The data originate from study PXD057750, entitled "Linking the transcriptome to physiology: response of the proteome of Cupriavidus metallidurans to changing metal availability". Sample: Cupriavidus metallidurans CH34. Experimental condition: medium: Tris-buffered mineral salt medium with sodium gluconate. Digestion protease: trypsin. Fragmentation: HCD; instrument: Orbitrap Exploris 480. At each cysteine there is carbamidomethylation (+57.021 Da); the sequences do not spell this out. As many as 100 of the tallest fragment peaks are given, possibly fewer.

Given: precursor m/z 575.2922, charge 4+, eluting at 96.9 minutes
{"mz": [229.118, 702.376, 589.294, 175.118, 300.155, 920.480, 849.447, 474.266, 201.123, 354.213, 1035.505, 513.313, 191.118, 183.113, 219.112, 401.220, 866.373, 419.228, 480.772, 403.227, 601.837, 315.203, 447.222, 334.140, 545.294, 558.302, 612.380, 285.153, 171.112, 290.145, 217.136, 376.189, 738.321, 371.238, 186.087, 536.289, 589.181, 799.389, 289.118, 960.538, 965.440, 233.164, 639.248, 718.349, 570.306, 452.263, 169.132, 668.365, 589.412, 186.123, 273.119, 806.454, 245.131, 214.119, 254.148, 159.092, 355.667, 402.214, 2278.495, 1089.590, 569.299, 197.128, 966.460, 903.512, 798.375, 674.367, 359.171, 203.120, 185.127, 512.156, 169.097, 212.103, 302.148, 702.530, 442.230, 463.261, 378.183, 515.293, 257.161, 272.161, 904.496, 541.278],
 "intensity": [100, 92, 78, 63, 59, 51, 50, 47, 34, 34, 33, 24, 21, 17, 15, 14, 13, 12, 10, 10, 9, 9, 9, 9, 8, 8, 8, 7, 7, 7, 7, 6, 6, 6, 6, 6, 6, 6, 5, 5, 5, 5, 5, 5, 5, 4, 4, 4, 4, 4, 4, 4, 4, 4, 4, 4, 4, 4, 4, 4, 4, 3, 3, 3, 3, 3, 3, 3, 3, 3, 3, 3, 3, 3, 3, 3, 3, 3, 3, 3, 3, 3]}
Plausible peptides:
  AWEHDVQVMIEGPGHVPLQR | 99%
Elemental formula: C102H156N30O29S
Calculated monoisotopic mass: 2297.1375 Da
Share of listed intensity explained: 18%
Bond coverage: 12 of 19
Peaks accounted for: 159.092 is W immonium, 175.118 is y1, 257.161 is y4^2+, 359.171 is a3, 452.263 is y8^2+, 480.772 is y9^2+, 513.313 is y4, 536.289 is y10-H2O^2+, 545.294 is y10^2+, 601.837 is y11^2+, 612.380 is y5, 639.248 is b5, 738.321 is b6, 806.454 is y7, 866.373 is b7, 903.512 is y8, 960.538 is y9, 965.440 is b8, 1089.590 is y10
Likely interfering peptide: LDAFLDAIDR/2 at m/z 574.80, with 229.118 is b2, 290.145 is y2, 300.155 is b3, 403.227 is y3, 447.222 is b4, 474.266 is y4, 589.294 is y5, 702.376 is y6, 849.447 is y7, 920.480 is y8, 1035.505 is y9